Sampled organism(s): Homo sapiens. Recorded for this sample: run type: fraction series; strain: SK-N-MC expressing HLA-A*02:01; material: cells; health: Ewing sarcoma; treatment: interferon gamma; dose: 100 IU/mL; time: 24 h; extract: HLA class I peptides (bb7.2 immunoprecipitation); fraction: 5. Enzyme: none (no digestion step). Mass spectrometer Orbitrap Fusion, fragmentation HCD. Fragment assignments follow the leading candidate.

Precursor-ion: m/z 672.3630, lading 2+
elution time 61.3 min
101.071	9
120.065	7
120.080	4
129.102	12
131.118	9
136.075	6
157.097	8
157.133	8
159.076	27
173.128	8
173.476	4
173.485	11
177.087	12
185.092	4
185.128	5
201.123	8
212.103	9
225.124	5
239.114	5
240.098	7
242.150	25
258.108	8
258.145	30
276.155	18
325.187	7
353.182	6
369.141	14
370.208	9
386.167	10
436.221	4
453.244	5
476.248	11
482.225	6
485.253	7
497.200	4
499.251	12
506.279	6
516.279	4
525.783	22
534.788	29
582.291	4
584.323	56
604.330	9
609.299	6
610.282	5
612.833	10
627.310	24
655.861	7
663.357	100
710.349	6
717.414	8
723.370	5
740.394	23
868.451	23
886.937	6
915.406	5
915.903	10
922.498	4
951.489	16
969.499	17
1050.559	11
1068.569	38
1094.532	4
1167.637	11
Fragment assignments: {"120.065": "y1 +T", "177.087": "y2 +G", "276.155": "y3 +V", "604.330": "y6 +QTV", "717.414": "y7 +L", "242.150": "b2 +LQ", "370.208": "b3 +Q", "499.251": "b4 +E", "627.310": "b5 +Q", "740.394": "b6 +L", "868.451": "b7 +Q", "969.499": "b8 +T", "1068.569": "b9 +V", "1167.637": "b10 +V", "159.076": "y2-H2O", "258.145": "y3-H2O", "225.124": "b2-NH3", "353.182": "b3-NH3", "482.225": "b4-NH3", "609.299": "b5-H2O", "610.282": "b5-NH3", "723.370": "b6-NH3", "951.489": "b8-H2O", "1050.559": "b9-H2O", "663.357": "prec-H2O²⁺", "129.102": "int VG-CO", "157.097": "int VG", "173.128": "int TV-CO", "201.123": "int TV", "240.098": "int QE-H2O", "258.108": "int QE", "386.167": "int QQE", "101.071": "Q immonium"}
Match: LQQEQLQTVVGT
Confidence in the match: near certain, 99%
Runners-up: none
Mods: none
Elemental formula: C57H98N16O21
Monoisotopic mass: 1342.7092 Da
Mass error: +1.6 ppm
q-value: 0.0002
From protein: Caprin-1 (CAPRIN1, Q14444)
Location: 561-572
Protein's organism: Homo sapiens
Measured neutral mass: 1342.711 Da
Stretches of unproven order: L1-Q2